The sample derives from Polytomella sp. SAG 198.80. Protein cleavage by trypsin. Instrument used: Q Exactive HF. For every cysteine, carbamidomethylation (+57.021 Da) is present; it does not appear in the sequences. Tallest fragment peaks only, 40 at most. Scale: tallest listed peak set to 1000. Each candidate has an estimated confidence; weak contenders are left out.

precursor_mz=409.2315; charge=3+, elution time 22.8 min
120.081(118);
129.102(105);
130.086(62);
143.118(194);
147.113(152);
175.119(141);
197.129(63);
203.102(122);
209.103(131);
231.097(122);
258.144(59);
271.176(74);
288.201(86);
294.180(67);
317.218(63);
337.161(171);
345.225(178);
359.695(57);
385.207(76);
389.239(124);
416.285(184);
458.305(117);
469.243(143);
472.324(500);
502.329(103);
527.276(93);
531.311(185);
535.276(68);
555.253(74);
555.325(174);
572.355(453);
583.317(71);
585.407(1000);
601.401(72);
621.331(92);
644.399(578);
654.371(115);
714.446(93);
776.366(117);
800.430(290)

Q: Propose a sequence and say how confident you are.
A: AHQAFVNLGLR
Confidence: 99%

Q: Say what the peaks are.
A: 120.081 immonium F; 175.119 y1; 209.103 b2; 271.176 y2-NH3; 288.201 y2; 337.161 b3; 345.225 y3; 458.305 y4; 555.325 y5-NH3; 572.355 y5

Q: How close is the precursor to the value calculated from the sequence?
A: The calculated m/z comes out at 409.2315, for an error of -0.1 ppm.

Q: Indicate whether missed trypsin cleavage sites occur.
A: Count: 0.